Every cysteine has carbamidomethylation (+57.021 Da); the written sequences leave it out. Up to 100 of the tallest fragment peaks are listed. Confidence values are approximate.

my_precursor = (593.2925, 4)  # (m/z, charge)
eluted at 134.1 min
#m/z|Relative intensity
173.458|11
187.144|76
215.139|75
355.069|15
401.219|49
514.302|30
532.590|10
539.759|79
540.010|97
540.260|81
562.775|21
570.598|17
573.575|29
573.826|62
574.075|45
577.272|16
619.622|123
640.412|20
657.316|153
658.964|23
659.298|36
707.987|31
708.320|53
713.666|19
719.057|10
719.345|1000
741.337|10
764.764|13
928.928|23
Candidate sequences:
- TLWLFDINQDPEERHDVSR, probability 0.90
Mods: none; Precursor error: +0.4 ppm; Bonds covered: 6 of 18; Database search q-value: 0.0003; Protein's organism: Mus musculus; Order taken from the database: T1-L2, D6-I7, N8-D10, P11-R19
Ions assigned: 562.775 is y9^2, 741.337 is y12^2, 570.598 is y14^3, 928.928 is y15^2, 619.622 is y15^3, 657.316 is y16^3, 719.345 is y17^3, 539.759 is y17^4, 215.139 is b2, 401.219 is b3, 514.302 is b4, 187.144 is a2, 540.010 is y17^4 iso1, 540.260 is y17^4 iso2

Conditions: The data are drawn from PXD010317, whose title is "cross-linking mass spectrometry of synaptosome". Source organism: Mus musculus. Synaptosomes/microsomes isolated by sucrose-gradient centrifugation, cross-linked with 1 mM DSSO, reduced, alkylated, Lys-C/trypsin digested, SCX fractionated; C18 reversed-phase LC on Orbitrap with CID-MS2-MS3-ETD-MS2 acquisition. Recorded for this sample: run type: fraction series; strain: C57BL/6; material: hippocampus; extract: synaptosome fraction; treatment: DSSO cross-linking; fraction: SCX fraction 18. The protease here was trypsin. The peptide ions were fragmented by CID; the mass spectrometer was LTQ Orbitrap Elite.